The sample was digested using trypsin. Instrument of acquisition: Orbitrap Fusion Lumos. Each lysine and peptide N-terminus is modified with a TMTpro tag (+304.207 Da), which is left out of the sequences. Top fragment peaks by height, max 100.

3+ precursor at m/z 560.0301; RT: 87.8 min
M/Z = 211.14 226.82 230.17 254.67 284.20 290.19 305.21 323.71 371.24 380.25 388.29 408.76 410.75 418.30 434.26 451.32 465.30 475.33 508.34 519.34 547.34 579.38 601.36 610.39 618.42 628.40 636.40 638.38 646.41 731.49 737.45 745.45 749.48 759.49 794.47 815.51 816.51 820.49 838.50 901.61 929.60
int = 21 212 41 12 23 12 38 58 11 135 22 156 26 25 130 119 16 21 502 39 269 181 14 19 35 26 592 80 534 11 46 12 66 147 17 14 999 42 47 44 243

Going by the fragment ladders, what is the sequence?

With m/z 560.0301 and charge 3+, the precursor has a neutral mass of 1677.068 Da.

y ladder as read from the C-terminus, with water plus a proton (19.018) as the base:
y1 451.32: +432.30 = K(+304.21)
y2 508.34: +57.02 = G
y3 579.38: +71.04 = A
y4 636.40: +57.02 = G
y5 749.48: +113.08 = L/I
Intact peptide (MH+) less the final y ion: 928.60 = a stretch of undetermined residues

Start at 1.007 (a proton) and follow the b series from the N-terminus:
b1 434.26: +433.25 = E with the terminal +304.21
b2 547.34: +113.08 = L/I
b3 646.41: +99.07 = V
b4 759.49: +113.08 = L/I
b5 816.51: +57.02 = G
b6 929.60: +113.09 = L/I

EIVLGLLGAGK, calculated mass 1677.069 Da, is the peptide that was matched. The steps do not tell L from I, so the letters chosen there are not shown by the ladders.

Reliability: 99%
Peak identities:
| m/z | ion |
|---|---|
| 816.51 | b5 |
| 636.40 | y4 |
| 646.41 | b3 |
| 508.34 | y2 |
| 547.34 | b2 |
| 929.60 | b6 |
| 579.38 | y3 |
| 759.49 | b4 |
| 434.26 | b1 |
| 451.32 | y1 |
| 749.48 | y5 |
| 901.61 | a6 |
| 519.34 | a2 |
| 305.21 | intact tag |
| 618.42 | a3 |
| 628.40 | b3-H2O |
| 284.20 | int LGL |
| 254.67 | y2^2 |
| 290.19 | y3^2 |